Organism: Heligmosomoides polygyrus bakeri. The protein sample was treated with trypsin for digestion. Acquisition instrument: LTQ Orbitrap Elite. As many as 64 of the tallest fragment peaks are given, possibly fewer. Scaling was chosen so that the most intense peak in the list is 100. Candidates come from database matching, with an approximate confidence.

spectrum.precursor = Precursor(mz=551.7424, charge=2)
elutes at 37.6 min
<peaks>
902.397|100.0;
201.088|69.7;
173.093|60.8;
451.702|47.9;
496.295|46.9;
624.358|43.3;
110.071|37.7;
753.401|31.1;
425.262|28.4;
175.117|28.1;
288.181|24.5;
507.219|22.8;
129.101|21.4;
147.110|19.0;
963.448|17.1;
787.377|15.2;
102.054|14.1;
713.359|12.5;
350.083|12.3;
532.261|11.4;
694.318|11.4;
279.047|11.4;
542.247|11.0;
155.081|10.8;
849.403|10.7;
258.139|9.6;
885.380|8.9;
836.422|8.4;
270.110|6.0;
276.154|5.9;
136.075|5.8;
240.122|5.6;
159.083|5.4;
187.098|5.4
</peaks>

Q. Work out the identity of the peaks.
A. y1 +R 175.117 | y3 +HI 425.262 | y4 +A 496.295 | y5 +Q 624.358 | y6 +E 753.401 | y7 +C(mmts) 902.397 | y7++ 451.702 | b2 +AE 201.088 | b3 +C(mmts) 350.083 | y8-H2O++ 507.219 | a2 173.093 | internal EC(mmts) 279.047 | Imm-E 102.054 | Imm-H 110.071

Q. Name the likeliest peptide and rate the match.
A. AEC(mmts)EQAHIR, 99%

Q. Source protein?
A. CYTOSOL_AP domain-containing protein (HPBE_LOCUS14642, A0A183G0L3), residues 354 to 362.

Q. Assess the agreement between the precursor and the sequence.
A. From the calculated m/z, 551.7421, an error of +0.6 ppm follows.